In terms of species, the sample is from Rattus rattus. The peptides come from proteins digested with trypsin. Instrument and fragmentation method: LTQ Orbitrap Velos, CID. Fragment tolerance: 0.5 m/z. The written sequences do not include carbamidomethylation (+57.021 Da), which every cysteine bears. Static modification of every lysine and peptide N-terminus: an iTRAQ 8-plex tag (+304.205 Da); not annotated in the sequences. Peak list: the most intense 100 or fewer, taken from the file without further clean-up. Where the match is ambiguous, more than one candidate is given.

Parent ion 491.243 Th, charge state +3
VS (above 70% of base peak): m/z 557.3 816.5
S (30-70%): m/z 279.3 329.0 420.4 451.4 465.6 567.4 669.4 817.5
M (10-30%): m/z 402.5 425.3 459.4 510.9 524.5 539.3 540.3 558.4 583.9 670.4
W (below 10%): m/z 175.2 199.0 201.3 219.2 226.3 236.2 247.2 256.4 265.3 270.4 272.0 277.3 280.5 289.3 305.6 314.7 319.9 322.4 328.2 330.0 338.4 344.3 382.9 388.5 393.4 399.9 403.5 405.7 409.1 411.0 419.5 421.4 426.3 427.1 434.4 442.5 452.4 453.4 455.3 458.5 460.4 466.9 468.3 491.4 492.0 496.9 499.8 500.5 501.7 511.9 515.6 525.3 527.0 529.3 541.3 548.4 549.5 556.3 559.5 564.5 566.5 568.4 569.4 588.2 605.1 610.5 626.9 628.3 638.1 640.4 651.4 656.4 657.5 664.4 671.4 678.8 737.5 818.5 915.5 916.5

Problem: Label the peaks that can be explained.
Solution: 175.2 (y1); 279.3 (b2^2+); 329.0 (b3^2+); 402.5 (b4^2+); 409.1 (y6^2+); 420.4 (b1); 421.4 (b1 iso1); 425.3 (y3); 426.3 (y3 iso1); 524.5 (b6^2+); 539.3 (b2-18); 540.3 (y4); 541.3 (y4 iso1); 557.3 (b2); 558.4 (b2 iso1); 656.4 (b3); 657.5 (b3 iso1); 669.4 (y5); 670.4 (y5 iso1); 816.5 (y6); 817.5 (y6 iso1); 915.5 (y7); 916.5 (y7 iso1)

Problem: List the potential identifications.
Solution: DHVFEDSYR (prob. 99%)

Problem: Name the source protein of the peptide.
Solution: E3 ubiquitin-protein ligase HUWE1 (Huwe1, P51593, Rattus norvegicus), residues 4104 to 4112 (other genes whose proteins hold it: 1).

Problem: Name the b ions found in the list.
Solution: b1, b2, b3, b4 and b6.

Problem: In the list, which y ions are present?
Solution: y1, y3, y4, y5, y6 and y7.

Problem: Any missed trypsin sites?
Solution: No site was missed.